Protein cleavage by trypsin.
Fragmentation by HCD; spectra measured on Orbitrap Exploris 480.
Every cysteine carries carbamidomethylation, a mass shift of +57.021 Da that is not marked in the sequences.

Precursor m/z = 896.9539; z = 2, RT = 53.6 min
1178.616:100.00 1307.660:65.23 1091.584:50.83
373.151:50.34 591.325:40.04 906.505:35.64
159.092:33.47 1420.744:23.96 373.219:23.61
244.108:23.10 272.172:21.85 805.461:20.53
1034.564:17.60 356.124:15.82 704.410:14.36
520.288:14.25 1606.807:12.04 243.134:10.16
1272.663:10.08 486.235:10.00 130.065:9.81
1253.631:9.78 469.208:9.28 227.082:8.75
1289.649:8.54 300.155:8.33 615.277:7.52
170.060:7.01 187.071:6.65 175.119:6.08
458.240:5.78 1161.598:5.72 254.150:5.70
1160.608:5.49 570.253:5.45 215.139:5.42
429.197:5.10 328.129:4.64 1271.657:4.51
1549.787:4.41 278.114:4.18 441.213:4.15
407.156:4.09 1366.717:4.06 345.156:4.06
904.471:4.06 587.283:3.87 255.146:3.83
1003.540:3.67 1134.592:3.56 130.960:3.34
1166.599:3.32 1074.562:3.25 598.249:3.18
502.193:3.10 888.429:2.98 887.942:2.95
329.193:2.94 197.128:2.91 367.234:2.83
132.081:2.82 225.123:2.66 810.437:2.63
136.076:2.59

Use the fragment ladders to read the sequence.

The precursor is at m/z 896.9539, its charge is 2+, and its neutral mass is 1791.893 Da.

For the y series, read from the C-terminus and start from water plus a proton (19.018):
y1 175.119: +156.101 = R
y2 272.172: +97.053 = P
y3 373.219: +101.047 = T
y4 520.288: +147.069 = F
y5 591.325: +71.037 = A
y6 704.410: +113.085 = L/I
y7 805.461: +101.051 = T
y8 906.505: +101.044 = T
y9 1034.564: +128.059 = Q
y10 1091.584: +57.020 = G
y11 1178.616: +87.032 = S
y12 1307.660: +129.044 = E
y13 1420.744: +113.084 = L/I
y14 1549.787: +129.043 = E
y15 1606.807: +57.020 = G
MH+ - last y ion: 186.09 = W

b ladder as read from the N-terminus, with a proton (1.007) as the base:
b2 244.108: +243.101 = perhaps D + Q, or E + N, or G + W (order unknown)
b3 373.151: +129.043 = E
b4 486.235: +113.084 = L/I
b5 615.277: +129.042 = E

The peptide matched here is WGELESGQTTIAFTPR; its mass is calculated as 1791.879 Da. The masses do not tell L from I, so that choice is not read from the ladders.

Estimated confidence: high
Fragment matches: {"175.119": "y1", "272.172": "y2", "373.219": "y3", "520.288": "y4", "591.325": "y5", "704.410": "y6", "805.461": "y7", "906.505": "y8", "1034.564": "y9", "1091.584": "y10", "1178.616": "y11", "1307.660": "y12", "1420.744": "y13", "1549.787": "y14", "1606.807": "y15", "244.108": "b2", "373.151": "b3", "486.235": "b4", "615.277": "b5", "255.146": "y2-NH3", "1074.562": "y10-NH3", "1160.608": "y11-H2O", "1161.598": "y11-NH3", "1289.649": "y12-H2O", "345.156": "a3", "458.240": "a4", "587.283": "a5", "887.942": "prec-H2O(2+)", "888.429": "prec-NH3(2+)", "187.071": "GE internal", "197.128": "TI-H2O internal", "215.139": "TI internal", "225.123": "EL-H2O internal", "243.134": "EL internal", "300.155": "GEL internal", "429.197": "GELE internal", "159.092": "Imm-W"}